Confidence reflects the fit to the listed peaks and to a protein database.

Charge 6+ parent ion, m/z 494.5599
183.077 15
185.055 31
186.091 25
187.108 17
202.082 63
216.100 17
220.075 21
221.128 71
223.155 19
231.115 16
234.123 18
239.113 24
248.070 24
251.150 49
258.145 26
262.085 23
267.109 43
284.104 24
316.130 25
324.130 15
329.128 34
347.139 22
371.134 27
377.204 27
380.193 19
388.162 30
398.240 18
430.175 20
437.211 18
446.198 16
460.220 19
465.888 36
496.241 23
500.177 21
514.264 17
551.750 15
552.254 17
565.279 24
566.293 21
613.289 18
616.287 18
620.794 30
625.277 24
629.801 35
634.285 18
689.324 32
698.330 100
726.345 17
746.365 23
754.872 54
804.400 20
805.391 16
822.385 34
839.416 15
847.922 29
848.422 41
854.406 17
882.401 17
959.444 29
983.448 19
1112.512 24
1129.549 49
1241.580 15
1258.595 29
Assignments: 377.20 [y3 +TEK] | 514.26 [y4 +H] | 822.39 [y6 +NH[+57.0215]] | 959.44 [y7 +H] | 1129.55 [y9 +GL] | 565.28 [y9²⁺] | 1258.60 [y10 +E] | 629.80 [y10²⁺] | 698.33 [y11²⁺ +H] | 465.89 [y11³⁺] | 754.87 [y12²⁺ +L] | 804.40 [y13²⁺ +V] | 847.92 [y14²⁺ +S] | 202.08 [b2 +SN] | 388.16 [b3 +W] | 258.15 [y2-H2O] | 620.79 [y10-H2O²⁺] | 689.32 [y11-H2O²⁺] | 746.37 [y12-NH3²⁺] | 839.42 [y14-NH3²⁺] | 185.06 [b2-NH3] | 371.13 [b3-NH3] | 500.18 [b4-NH3] | 187.11 [internal SV] | 216.10 [internal NT] | 220.08 [internal C[+57.0215]S-CO] | 223.16 [internal LH-CO] | 239.11 [internal HT] | 248.07 [internal C[+57.0215]S] | 251.15 [internal LH] | 262.09 [internal TC[+57.0215]] | 267.11 [internal HE] | 316.13 [internal WE] | 324.13 [internal HEG] | 329.13 [internal C[+57.0215]SV-H2O] | 347.14 [internal C[+57.0215]SV] | 380.19 [internal LHE] | 430.18 [internal NWE] | 460.22 [internal C[+57.0215]SVL] | 848.42 [y14²⁺ M+1]
Possible peptides:
1) SNWEAGNTFTC[+57.0215]SVLHEGLHNH[+57.0215]HTEK	65%
2) SNWEAGNTFTC[+57.0215]SVLHEGLHNHH[+57.0215]TEK	5%
Precursor neutral mass: 2961.316 Da

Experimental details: Enzyme used for proteolysis: trypsin. Instrument and fragmentation method: Q Exactive, HCD.